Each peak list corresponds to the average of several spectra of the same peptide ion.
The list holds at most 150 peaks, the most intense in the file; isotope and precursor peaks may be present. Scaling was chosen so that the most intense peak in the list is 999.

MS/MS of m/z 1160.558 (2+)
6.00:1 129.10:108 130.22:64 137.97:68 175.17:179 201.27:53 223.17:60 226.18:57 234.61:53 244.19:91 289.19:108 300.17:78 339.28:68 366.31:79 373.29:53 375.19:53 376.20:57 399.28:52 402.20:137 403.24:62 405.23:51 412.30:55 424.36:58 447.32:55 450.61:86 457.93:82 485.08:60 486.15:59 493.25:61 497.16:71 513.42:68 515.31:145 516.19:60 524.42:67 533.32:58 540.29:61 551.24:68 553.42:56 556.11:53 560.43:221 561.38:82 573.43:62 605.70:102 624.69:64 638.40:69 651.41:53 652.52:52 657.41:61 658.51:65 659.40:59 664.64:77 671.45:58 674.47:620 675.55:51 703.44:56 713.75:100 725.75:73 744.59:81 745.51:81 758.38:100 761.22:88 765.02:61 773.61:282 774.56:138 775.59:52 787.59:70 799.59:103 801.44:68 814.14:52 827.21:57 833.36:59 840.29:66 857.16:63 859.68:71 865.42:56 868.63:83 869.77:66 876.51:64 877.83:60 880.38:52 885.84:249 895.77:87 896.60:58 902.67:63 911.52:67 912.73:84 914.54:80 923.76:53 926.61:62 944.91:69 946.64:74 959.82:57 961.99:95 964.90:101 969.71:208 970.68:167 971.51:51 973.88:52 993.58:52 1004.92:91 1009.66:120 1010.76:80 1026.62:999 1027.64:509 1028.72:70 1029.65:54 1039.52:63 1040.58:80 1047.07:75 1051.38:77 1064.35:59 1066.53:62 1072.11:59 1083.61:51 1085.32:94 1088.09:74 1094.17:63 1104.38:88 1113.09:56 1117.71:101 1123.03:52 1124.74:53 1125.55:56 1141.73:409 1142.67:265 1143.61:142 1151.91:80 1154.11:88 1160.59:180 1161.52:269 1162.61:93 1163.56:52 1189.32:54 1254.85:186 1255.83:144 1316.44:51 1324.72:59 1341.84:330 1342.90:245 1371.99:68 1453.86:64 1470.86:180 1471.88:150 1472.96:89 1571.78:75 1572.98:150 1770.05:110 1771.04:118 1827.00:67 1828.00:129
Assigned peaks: 289.19 y2+ +NR, 402.20 y3+ +L, 560.43 y5+ +GT, 674.47 y6+ +N, 773.61 y7+ +V, 969.71 y9+ +PV, 1026.62 y10+ +G, 1141.73 y11+ +D, 1254.85 y12+ +L, 1341.84 y13+ +S, 671.45 y13++, 1470.86 y14+ +E, 1770.05 y17+ +PTT, 885.84 y17++, 1827.00 y18+ +G, 964.90 y19++ +T, 551.24 b6+, 1066.53 b11+, 657.41 y6-NH3+, 1009.66 y10-NH3+, 1124.74 y11-NH3+, 1324.72 y13-NH3+, 1453.86 y14-NH3+, 244.19 b3-H2O+, 375.19 b4-H2O+, 533.32 b6-H2O+, 175.17 b2+ or y1+, 1151.91 precursor-H2O++, 561.38 y5+ isotope, 675.55 y6+ isotope, 774.56 y7+ isotope, 1010.76 y10-NH3+ isotope, 1027.64 y10+ isotope, 1142.67 y11+ isotope, 1255.83 y12+ isotope, 1342.90 y13+ isotope, 1471.88 y14+ isotope, 1771.04 y17+ isotope
Peptide call: SSSMTGPTTESLDGPVVNGTLNR (near certain)
Modified residues: none
Theoretical neutral mass: 2319.1013 Da
Share of listed intensity explained: 46%
Bonds covered: 14 of 22
Stretches of unproven order: S1-M4, P7-T9, P15-V16, G19-T20, N22-R23

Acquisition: The specimen is from Zea mays. Precursors were fragmented using HCD. Fragments were measured at unit resolution, so match them within 0.5 m/z.